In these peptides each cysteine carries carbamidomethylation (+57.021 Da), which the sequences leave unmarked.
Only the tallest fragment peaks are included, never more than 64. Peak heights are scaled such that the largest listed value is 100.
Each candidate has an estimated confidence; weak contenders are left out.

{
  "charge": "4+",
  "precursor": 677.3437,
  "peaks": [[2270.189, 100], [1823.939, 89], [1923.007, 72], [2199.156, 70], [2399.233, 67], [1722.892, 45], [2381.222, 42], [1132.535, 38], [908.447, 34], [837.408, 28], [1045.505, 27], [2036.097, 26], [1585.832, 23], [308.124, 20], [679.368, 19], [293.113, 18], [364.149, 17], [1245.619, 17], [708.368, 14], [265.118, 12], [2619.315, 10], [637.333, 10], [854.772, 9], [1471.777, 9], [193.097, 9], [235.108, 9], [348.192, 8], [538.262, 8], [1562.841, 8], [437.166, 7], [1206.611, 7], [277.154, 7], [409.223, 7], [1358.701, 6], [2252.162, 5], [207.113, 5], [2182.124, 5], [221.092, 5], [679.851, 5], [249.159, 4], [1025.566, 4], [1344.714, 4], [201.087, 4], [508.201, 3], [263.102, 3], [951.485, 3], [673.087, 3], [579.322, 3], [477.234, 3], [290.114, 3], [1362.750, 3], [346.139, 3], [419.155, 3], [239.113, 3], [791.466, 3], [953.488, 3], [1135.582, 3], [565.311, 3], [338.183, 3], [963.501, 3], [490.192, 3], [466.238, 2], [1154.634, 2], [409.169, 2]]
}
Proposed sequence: SGYEAYLVTHNLLISHAEAVEAYR
Match probability: 99%
Modifications: none | Molecular formula: C122H184N32O38 | Calculated monoisotopic mass: 2705.3449 Da | Precursor error: +0.3 ppm | Bond coverage: 22 of 23 | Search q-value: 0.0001 | Precursor neutral mass: 2705.346 Da | Order not fixed by the main ion series: Y23-R24
Ions assigned:
y(2)	338.183
y(3)	409.223
y(4)	538.262
y(5)	637.333
y(6)	708.368
y(7)	837.408
y(8)	908.447
y(9)	1045.505
y(10)	1132.535
y(11)	1245.619
y(12)	1358.701
y(12)++	679.851
y(13)	1471.777
y(14)	1585.832
y(15)	1722.892
y(16)	1823.939
y(17)	1923.007
y(18)	2036.097
y(18)+++	679.368
y(19)	2199.156
y(20)	2270.189
y(21)	2399.233
y(22)+++	854.772
y(23)	2619.315
b(3)	308.124
b(4)	437.166
b(5)	508.201
y(17)-NH3++	953.488
y(19)-NH3	2182.124
y(20)-H2O	2252.162
y(21)-H2O	2381.222
b(3)-H2O	290.114
b(4)-H2O	419.155
b(5)-H2O	490.192
a(4)	409.169
precursor-NH3++++	673.087
int. GY-CO	193.097
int. EA	201.087
int. AY-CO	207.113
int. GY	221.092
int. AY	235.108
int. TH	239.113
int. YL-CO	249.159
int. YE-CO	265.118
int. YL	277.154
int. YE	293.113
int. YEA-H2O	346.139
int. AYL	348.192
int. YEA	364.149
int. THNL	466.238
int. EAYL	477.234

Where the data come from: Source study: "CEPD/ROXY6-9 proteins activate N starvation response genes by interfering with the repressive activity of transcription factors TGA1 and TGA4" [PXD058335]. The sample under study is from Arabidopsis thaliana. Recorded for this sample: strain: Col-0; material: root; treatment: biotin 150 µM, 1 h; extract: streptavidin pull-down of biotinylated proteins. For digestion, trypsin was used. Measurements were performed with Q Exactive HF as the instrument. Charge deconvolution was applied to those fragments whose charge was readable.